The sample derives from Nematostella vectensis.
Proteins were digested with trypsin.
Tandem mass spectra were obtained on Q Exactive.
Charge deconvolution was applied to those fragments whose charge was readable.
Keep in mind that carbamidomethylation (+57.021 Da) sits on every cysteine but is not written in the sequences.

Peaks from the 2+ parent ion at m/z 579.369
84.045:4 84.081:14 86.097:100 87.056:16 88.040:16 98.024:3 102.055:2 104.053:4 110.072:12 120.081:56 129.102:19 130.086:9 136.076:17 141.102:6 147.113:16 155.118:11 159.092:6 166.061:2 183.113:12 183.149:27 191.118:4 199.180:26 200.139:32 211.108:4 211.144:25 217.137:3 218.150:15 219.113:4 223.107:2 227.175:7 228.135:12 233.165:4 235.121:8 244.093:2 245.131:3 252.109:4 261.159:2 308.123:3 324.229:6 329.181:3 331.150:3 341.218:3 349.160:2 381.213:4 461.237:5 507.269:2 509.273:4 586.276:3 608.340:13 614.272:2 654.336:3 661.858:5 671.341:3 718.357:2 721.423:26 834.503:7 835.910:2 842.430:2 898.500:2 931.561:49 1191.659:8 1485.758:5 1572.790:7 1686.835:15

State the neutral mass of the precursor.
Applying (m/z − 1.00728) × 2 yields 1156.723 Da.

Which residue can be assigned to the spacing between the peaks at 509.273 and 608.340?
A difference of 99.067 is observed; it matches valine (V), residue mass 99.068.

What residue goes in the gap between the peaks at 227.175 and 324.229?
Difference 97.054, in line with proline (P) (residue mass 97.053).

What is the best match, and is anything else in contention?
IIPLIVQFSK (99%)

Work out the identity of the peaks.
immonium Q-NH3 84.045, immonium K-NH3 84.081, immonium L/I 86.097, immonium F 120.081, y1-H2O+ 129.102, y1-NH3+ 130.086, y1+ 147.113, internal IP-CO 183.149, a2+ 199.180, internal VQ-CO 200.139, internal IP 211.144, b2+ 227.175, internal VQ 228.135, b3+ 324.229, internal IVQ 341.218, y3+ 381.213, y4+ 509.273, y5+ 608.340, y6+ 721.423, y7+ 834.503, y8+ 931.561

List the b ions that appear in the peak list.
b2 and b3.

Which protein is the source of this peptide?
Cullin-associated NEDD8-dissociated protein 1 (NEMVEDRAFT_v1g128552, A7SR99), residues 259 to 268.

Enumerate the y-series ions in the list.
y1, y3, y4, y5, y6, y7 and y8.